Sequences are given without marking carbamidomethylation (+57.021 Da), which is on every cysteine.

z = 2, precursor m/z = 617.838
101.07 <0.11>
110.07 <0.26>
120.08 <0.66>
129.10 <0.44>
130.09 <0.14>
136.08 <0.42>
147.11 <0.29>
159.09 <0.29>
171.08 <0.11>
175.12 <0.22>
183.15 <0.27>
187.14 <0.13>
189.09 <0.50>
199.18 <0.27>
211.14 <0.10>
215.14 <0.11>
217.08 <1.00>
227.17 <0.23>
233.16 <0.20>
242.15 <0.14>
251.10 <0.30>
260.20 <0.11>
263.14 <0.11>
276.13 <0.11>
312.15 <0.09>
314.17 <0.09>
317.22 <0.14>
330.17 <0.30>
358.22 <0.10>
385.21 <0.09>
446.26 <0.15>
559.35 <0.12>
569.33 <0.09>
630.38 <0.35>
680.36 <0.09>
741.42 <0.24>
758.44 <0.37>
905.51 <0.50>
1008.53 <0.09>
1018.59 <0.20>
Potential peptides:
#1 SELFQALEAVK - 99%
Modified residues: none
Chemical formula: C56H91N13O18
Calculated monoisotopic mass: 1233.6605 Da
Matched intensity: 62%
Bonds covered: 8 of 10
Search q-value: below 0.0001
Taxon: Mus musculus
Observed mass: 1233.661 Da
Order not shown by the fragments: S1-E2, A9-V10
Peaks accounted for: imm. Q 101.07 | imm. F 120.08 | y1-H2O 129.10 | y1-NH3 130.09 | y1 147.11 | a2 189.09 | b2 217.08 | FQ internal 276.13 | b3-H2O 312.15 | ALE internal 314.17 | y3 317.22 | b3 330.17 | ALEA internal 385.21 | y4 446.26 | y5 559.35 | y6 630.38 | y7-NH3 741.42 | y7 758.44 | y8 905.51 | y9 1018.59

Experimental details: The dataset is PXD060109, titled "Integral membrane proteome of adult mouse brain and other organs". Taxon: Mus musculus. Digestion was done with trypsin.